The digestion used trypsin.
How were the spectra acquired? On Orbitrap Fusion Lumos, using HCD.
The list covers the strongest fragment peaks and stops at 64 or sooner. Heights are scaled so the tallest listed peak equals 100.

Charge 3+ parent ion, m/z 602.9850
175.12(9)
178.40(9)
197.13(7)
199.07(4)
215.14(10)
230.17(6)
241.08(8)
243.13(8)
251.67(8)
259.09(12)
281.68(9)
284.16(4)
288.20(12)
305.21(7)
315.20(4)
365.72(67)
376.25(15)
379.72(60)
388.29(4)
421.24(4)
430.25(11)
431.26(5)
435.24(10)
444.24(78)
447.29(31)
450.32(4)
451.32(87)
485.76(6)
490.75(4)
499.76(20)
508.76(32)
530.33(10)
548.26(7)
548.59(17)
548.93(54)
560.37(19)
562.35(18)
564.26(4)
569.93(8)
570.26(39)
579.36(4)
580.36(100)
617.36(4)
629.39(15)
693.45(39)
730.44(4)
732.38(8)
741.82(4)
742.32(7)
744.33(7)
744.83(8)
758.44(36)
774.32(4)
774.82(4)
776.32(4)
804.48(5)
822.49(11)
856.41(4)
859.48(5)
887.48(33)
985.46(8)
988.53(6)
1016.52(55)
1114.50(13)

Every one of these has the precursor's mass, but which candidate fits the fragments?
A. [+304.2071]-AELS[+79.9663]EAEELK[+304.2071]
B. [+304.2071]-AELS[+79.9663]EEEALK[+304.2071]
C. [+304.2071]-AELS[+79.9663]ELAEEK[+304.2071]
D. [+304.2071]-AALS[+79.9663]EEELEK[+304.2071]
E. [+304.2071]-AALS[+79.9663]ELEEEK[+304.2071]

Candidate D: [+304.2071]-AALS[+79.9663]EEELEK[+304.2071].

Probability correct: 99%
Peak identities: 580.36 -> y2 | 451.32 -> y1 | 1016.52 -> b7-H3PO4 | 693.45 -> y3 | 758.44 -> b5-H3PO4 | 887.48 -> b6-H3PO4 | 447.29 -> b2 | 560.37 -> b3 | 562.35 -> y2-H2O | 629.39 -> b4-H3PO4 | 376.25 -> b1 | 1114.50 -> b7 | 259.09 -> internal EE | 822.49 -> y4 | 215.14 -> internal EL-CO | 281.68 -> y2-H2O++ | 241.08 -> internal EE-H2O | 985.46 -> b6 | 243.13 -> internal EL | 305.21 -> cleaved tag | 804.48 -> y4-H2O | 856.41 -> b5